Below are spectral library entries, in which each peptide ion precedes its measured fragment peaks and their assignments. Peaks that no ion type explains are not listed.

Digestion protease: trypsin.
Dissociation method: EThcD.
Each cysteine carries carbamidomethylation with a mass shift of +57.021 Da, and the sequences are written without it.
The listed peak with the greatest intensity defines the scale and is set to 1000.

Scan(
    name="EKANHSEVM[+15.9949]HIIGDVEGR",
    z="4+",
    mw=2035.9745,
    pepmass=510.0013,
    masses=[847.42,506.00,598.78,842.45,505.75,946.96,460.25,789.88,505.50,797.88,740.37,946.46,846.90,530.25,882.41,940.45,684.34,979.51],
    heights=[1000,919,910,823,809,707,612,558,512,499,491,433,433,427,392,354,348,330],
    label=["c15^2","precursor-NH3^4+i","c10^2","z8","precursor-NH3^4","z17^2+i","y4","z14^2","precursor-H2O^4","y14^2","c13^2","z17^2","z15^2","c9^2","z16^2","c17^2","c6","z9"]
)
Estimated probability: 99%